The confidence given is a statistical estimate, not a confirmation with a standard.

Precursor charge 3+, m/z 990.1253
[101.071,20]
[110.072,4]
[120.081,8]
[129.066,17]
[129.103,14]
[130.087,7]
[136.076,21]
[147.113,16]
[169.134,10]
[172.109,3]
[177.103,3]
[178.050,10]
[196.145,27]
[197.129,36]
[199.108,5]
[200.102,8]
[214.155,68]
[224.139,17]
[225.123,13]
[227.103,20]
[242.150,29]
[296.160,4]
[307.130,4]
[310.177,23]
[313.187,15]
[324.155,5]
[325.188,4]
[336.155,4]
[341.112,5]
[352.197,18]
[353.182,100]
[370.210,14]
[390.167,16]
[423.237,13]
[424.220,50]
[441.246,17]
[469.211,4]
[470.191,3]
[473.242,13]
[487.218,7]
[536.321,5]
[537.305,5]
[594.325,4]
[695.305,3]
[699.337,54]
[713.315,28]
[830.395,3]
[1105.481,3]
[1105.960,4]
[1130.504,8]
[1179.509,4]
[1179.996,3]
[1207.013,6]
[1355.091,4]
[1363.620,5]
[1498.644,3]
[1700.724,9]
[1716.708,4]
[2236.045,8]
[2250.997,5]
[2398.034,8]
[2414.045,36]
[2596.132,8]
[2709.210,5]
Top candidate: no reliable match
Precursor neutral mass: 2967.354 Da

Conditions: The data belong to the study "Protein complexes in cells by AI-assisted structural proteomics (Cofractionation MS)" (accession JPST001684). The sample was obtained from Bacillus subtilis subsp. subtilis str. 168. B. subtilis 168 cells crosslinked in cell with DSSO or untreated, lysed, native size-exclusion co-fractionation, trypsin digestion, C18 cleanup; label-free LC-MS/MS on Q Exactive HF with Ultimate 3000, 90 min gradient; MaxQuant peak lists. The sample: strain: 168. The proteins were cleaved with trypsin.